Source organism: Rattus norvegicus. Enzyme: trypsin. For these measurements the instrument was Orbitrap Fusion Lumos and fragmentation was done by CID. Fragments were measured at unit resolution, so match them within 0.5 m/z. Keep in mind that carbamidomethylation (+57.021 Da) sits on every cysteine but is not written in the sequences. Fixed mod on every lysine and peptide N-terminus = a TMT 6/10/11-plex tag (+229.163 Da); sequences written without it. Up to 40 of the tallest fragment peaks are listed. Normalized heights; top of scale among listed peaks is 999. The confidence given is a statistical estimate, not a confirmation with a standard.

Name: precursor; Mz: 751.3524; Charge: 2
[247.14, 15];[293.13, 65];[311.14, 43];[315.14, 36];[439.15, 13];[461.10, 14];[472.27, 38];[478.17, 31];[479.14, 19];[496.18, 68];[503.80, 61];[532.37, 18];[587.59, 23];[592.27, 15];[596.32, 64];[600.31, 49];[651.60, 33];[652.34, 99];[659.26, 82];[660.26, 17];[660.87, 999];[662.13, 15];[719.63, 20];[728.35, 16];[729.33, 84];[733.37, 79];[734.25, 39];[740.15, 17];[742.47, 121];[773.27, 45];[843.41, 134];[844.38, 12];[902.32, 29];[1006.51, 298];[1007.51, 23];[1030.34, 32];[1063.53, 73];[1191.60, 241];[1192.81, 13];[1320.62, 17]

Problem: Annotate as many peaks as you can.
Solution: 1006.51 is b6, 1191.60 is b8, 843.41 is b5, 742.47 is precursor-H2O^2+, 729.33 is b4, 659.26 is y5, 1063.53 is b7, 496.18 is y4, 293.13 is y2-H2O, 600.31 is b3, 773.27 is y6, 311.14 is y2, 472.27 is b2, 1030.34 is y8, 478.17 is y4-H2O, 902.32 is y7, 1007.51 is b6 isotope, 1320.62 is b9, 660.26 is y5 isotope, 439.15 is y3, 844.38 is b5 isotope

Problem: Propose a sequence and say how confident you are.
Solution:
* EIQENYGQEY (99%)

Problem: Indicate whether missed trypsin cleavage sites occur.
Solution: The peptide contains none.

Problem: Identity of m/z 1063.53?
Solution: The peak at m/z 1063.53 belongs to b7, i.e. the first 7 residues (EIQENYG), charge 1+.

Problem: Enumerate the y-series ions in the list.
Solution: y2, y3, y4, y5, y6, y7 and y8.

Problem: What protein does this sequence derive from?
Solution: Estradiol 17-beta-dehydrogenase 2 (Hsd17b2, Q62730), residues 291 to 300.